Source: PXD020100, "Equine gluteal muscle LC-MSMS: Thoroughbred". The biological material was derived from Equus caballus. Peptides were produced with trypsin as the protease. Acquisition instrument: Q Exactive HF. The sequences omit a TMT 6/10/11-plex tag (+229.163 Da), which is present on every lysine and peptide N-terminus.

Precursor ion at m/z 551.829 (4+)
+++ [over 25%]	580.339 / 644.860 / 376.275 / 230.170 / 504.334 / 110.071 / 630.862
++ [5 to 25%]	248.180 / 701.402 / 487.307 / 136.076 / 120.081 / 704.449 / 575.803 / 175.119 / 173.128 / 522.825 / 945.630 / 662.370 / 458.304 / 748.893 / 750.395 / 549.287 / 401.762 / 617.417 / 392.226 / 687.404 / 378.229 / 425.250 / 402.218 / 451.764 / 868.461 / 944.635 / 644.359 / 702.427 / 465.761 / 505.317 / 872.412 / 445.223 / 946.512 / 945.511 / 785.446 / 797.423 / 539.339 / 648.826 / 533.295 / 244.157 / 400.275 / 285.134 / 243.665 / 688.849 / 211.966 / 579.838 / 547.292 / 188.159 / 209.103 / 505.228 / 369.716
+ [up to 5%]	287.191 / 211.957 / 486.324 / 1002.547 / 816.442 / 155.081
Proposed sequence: SKQLEDELVSLQK
Certainty: confident, 99%
Modifications: only the fixed ones
Monoisotopic mass: 2203.3032 Da
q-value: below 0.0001
Residues the ladder does not order: S1-Q3
Annotated peaks: 230.170: cleaved tag, 244.157: y2-NH3^2, 376.275: y1, 401.762: b3^2, 458.304: b4^2, 486.324: y2-H2O, 487.307: y2-NH3, 504.334: y2, 522.825: b5^2, 580.339: b6^2, 617.417: y3, 644.860: b7^2, 701.402: b8^2, 704.449: y4, 785.446: b10-H2O^2
Likely also present: GDFIPGLR [z=2] - 175.119: y1, 402.218: b2, 549.287: b3, 662.370: b4, 702.427: y6, 816.442: b6